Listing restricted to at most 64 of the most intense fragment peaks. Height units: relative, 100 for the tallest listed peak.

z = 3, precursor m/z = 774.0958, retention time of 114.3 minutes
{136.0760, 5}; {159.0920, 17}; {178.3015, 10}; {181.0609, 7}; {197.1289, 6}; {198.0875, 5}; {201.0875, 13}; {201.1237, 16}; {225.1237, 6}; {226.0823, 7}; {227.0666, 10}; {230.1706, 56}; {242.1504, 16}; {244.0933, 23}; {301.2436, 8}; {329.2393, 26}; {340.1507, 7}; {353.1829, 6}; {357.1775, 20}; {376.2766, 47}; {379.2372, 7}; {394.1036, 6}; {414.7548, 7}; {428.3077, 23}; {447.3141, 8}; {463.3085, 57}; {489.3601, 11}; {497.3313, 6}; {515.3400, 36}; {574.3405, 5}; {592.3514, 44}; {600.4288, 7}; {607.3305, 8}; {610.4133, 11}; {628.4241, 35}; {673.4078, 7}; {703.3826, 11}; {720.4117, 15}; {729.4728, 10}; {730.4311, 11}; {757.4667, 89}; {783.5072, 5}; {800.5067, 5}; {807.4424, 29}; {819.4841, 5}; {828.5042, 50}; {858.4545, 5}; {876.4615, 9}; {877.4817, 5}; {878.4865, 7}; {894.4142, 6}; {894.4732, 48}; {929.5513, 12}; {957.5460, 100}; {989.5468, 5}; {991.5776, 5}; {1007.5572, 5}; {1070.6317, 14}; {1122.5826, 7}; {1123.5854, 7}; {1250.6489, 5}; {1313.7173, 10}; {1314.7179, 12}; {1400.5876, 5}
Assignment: [+229.1629]-VVSLEAELQDISSQESK[+229.1629], 99%
Calculated mass: 2319.2575 Da | Bond coverage: 16 of 16 | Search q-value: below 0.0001 | Taxon: Mus musculus | Observed mass: 2319.266 Da | Order not shown by the fragments: none
Fragment matches:
{136.0760, 5} none; {159.0920, 17} none; {178.3015, 10} none; {181.0609, 7} none; {197.1289, 6} none; {198.0875, 5} none; {201.0875, 13} int. EA; {201.1237, 16} int. SL; {225.1237, 6} none; {226.0823, 7} none; {227.0666, 10} none; {230.1706, 56} whole tag; {242.1504, 16} int. LQ; {244.0933, 23} int. QD; {301.2436, 8} a1; {329.2393, 26} b1; {340.1507, 7} none; {353.1829, 6} none; {357.1775, 20} int. LQD; {376.2766, 47} y1; {379.2372, 7} none; {394.1036, 6} none; {414.7548, 7} none; {428.3077, 23} b2; {447.3141, 8} none; {463.3085, 57} y2; {489.3601, 11} none; {497.3313, 6} b3-H2O; {515.3400, 36} b3; {574.3405, 5} y3-H2O; {592.3514, 44} y3; {600.4288, 7} a4; {607.3305, 8} none; {610.4133, 11} b4-H2O; {628.4241, 35} b4; {673.4078, 7} none; {703.3826, 11} y4-NH3; {720.4117, 15} y4; {729.4728, 10} a5; {730.4311, 11} none; {757.4667, 89} b5; {783.5072, 5} none; {800.5067, 5} a6; {807.4424, 29} y5; {819.4841, 5} none; {828.5042, 50} b6; {858.4545, 5} none; {876.4615, 9} y6-H2O; {877.4817, 5} none; {878.4865, 7} none; {894.4142, 6} none; {894.4732, 48} y6; {929.5513, 12} a7; {957.5460, 100} b7; {989.5468, 5} y7-H2O; {991.5776, 5} none; {1007.5572, 5} y7; {1070.6317, 14} b8; {1122.5826, 7} y8; {1123.5854, 7} y8 13C; {1250.6489, 5} y9; {1313.7173, 10} b10; {1314.7179, 12} b10 13C; {1400.5876, 5} none

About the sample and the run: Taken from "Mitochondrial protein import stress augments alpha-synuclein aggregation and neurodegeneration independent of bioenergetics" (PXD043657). Derived from Mus musculus. Experimental condition: material: spinal cord, Triton X-100 insoluble fraction; extract: 0.5% Triton X-100 insoluble fraction. enzyme=trypsin. What were the spectra measured on? Orbitrap Fusion Lumos.